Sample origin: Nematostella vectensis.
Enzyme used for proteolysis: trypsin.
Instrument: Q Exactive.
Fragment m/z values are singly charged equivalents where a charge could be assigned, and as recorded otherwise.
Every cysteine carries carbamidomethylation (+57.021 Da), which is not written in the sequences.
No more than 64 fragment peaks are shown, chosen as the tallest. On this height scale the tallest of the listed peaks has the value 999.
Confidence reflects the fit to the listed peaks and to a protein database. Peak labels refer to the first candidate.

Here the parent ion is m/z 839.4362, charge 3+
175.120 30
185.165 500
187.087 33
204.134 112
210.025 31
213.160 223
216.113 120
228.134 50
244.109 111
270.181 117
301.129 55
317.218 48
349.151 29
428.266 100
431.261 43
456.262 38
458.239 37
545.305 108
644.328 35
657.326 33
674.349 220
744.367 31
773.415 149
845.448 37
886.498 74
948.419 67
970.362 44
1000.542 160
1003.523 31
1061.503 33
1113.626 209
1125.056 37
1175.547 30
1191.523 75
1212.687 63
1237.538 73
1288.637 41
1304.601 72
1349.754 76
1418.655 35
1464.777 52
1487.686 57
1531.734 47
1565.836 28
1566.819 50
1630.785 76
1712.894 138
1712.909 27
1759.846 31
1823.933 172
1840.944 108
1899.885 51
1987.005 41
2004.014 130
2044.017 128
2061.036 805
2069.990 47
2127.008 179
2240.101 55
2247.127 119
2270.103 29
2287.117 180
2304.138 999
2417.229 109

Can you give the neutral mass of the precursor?
Using (m/z − 1.00728) × 3, the mass is 2515.287 Da.

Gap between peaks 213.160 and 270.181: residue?
With a residue mass of 57.021, glycine (G) matches the gap of 57.021.

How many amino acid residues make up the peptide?
The peptide is 22 residues long.

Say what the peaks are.
204.134 y2+, 317.218 y3+, 431.261 y4+, 545.305 y5+, 674.349 y6+, 773.415 y7+, 886.498 y8+, 1000.542 y9+, 1113.626 y10+, 1212.687 y11+, 1349.754 y12+, 1464.777 y13+, 1565.836 y14+, 1712.894 y15+, 1840.944 y16+, 2004.014 y17+, 2061.036 y18+, 2247.127 y19+, 2304.138 y20+, 2417.229 y21+, 213.160 b2+, 270.181 b3+, 456.262 b4+, 1304.601 b11+, 657.326 y6-NH3+, 1823.933 y16-NH3+, 1987.005 y17-NH3+, 2044.017 y18-NH3+, 2287.117 y20-NH3+, 185.165 a2+, 428.266 a4+, 216.113 internal GW-CO, 228.134 internal LN, 244.109 internal GW, 301.129 internal GWG, 349.151 internal GYQ

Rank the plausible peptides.
VLGWGYQFTDHVLNLVENNIGK
Probability: 0.99

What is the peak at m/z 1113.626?
Ion y10+ is the peak at m/z 1113.626: the last 10 residues (LNLVENNIGK), charge 1+.

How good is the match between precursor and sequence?
Taking 839.4359 as the calculated m/z, the error equals +0.3 ppm.

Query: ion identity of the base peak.
What appears at m/z 2304.138 is y20+, namely the last 20 residues (GWGYQFTDHVLNLVENNIGK), charge 1+.

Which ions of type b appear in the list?
b2, b3, b4 and b11.